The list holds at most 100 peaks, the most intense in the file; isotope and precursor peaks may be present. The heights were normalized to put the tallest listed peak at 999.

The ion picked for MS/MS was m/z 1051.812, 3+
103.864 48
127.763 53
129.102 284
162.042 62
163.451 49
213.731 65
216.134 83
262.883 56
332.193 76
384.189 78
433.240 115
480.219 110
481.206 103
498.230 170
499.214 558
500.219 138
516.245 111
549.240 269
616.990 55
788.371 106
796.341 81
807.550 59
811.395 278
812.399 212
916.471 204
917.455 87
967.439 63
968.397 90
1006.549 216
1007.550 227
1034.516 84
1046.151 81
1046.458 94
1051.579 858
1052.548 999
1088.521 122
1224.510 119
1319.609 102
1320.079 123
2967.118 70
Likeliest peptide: QGSKDPAEGDGAQPEETPRDGDKPEETQGK (uncertain, 60%)
Neutral mass: 3152.414 Da
Fragment ions:
129.10 y1-H2O
216.13 int(SK)
332.19 y3
384.19 b4-NH3
433.24 y4
498.23 b5-H2O
499.21 b5-NH3
500.22 b5-NH3 M+1
516.25 b5
788.37 y7
796.34 b8-NH3
916.47 y8
967.44 b19-NH3++
968.40 b10-NH3
1088.52 y10
1224.51 b13-NH3
1319.61 y25++

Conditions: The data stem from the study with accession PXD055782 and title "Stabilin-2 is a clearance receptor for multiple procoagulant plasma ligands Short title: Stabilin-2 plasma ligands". The biological material was derived from Homo sapiens. Experimental condition: material: cultured cells incubated with human plasma; treatment: human plasma and biotin (TurboID proximity labeling); extract: streptavidin pull-down of biotinylated proteins. Peptides were generated by digestion with trypsin. The fragmentation method was HCD, and the measurements were made on Q Exactive.